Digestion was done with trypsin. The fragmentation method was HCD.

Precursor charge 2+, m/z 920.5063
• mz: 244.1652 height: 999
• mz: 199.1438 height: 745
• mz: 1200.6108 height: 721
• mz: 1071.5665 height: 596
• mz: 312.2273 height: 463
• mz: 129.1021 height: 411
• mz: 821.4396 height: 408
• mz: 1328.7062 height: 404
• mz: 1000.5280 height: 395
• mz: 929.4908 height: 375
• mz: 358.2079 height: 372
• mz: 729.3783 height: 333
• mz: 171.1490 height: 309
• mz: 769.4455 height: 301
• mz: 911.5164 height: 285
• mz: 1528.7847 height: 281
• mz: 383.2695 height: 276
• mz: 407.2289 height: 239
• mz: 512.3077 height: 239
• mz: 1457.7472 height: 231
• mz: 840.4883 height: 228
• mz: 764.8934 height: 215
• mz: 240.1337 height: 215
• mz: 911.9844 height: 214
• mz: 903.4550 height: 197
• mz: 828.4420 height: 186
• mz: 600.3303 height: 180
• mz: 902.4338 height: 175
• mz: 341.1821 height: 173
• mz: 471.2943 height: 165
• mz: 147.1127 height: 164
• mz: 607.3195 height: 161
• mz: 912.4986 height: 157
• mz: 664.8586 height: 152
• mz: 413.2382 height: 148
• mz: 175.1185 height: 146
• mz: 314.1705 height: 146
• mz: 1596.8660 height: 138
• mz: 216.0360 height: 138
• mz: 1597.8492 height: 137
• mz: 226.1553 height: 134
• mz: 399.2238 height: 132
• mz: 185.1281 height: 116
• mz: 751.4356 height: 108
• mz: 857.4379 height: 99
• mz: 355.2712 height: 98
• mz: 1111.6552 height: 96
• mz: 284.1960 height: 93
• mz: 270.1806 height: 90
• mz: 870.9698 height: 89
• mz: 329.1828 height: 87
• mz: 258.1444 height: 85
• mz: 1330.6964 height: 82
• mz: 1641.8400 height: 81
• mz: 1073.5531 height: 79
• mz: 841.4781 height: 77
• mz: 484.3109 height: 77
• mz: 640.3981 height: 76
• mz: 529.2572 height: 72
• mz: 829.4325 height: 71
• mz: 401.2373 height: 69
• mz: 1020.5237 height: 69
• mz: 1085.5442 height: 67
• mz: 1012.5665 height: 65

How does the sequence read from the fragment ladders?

Precursor m/z = 920.5063, charge = 2+, neutral mass = 1838.998 Da.

y series, read from the C-terminus, beginning at water plus a proton (19.018):
y1 147.1127: +128.0949 = K
y2 244.1652: +97.0525 = P
y3 358.2079: +114.0427 = N
y4 471.2943: +113.0864 = L/I
y5 600.3303: +129.0360 = E
y6 729.3783: +129.0480 = E
y7 828.4420: +99.0637 = V
y8 929.4908: +101.0488 = T
y9 1000.5280: +71.0372 = A
y10 1071.5665: +71.0385 = A
y11 1200.6108: +129.0443 = E
y12 1328.7062: +128.0954 = K
y13 1457.7472: +129.0410 = E
y14 1528.7847: +71.0375 = A
Gap between the last y ion and the whole peptide (MH+): 311.22 = an unread stretch

b-ion ladder, read starting at the N-terminus, from a single proton (1.007):
b2 199.1438: +198.1365 = tentatively V + V
b3 312.2273: +113.0835 = L/I
b4 383.2695: +71.0422 = A
b5 512.3077: +129.0382 = E
b6 640.3981: +128.0904 = K
b7 769.4455: +129.0474 = E
b8 840.4883: +71.0428 = A
b9 911.5164: +71.0281 = A
b10 1012.5665: +101.0501 = T
b? 1596.8660: +584.2995 = an unread stretch
From the last b ion to the whole peptide (MH+ - H2O): 225.13 = a gap that could be K + P, or P + Q

Putting the steps together: [198.1365 Da]LAEKEAATVEELNPK. This is not a full sequence. Any L could be I.

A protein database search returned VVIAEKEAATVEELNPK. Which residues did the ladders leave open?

VV weighs 198.137, for the gap of 198.1365.
Calculated mass 1838.999 Da; observed 1838.998 Da.

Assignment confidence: secure, 99%
Labelled peaks: 129.1021: y1-H2O, 147.1127: y1, 171.1490: a2, 185.1281: internal IA, 199.1438: b2, 226.1553: y2-H2O, 240.1337: internal EK-H2O, 244.1652: y2, 258.1444: internal EK, 284.1960: internal VIA, 312.2273: b3, 314.1705: internal IAE, 329.1828: internal AEK, 341.1821: y3-NH3, 355.2712: a4, 358.2079: y3, 383.2695: b4, 413.2382: internal VIAE, 471.2943: y4, 484.3109: a5, 512.3077: b5, 600.3303: y5, 640.3981: b6, 664.8586: y12++, 729.3783: y6, 751.4356: b7-H2O, 764.8934: y14++, 769.4455: b7, 821.4396: y15++, 828.4420: y7, 840.4883: b8, 870.9698: y16++, 911.5164: b9, 911.9844: p-NH3++, 929.4908: y8, 1000.5280: y9, 1012.5665: b10, 1071.5665: y10, 1200.6108: y11, 1328.7062: y12, 1457.7472: y13, 1528.7847: y14, 1596.8660: b15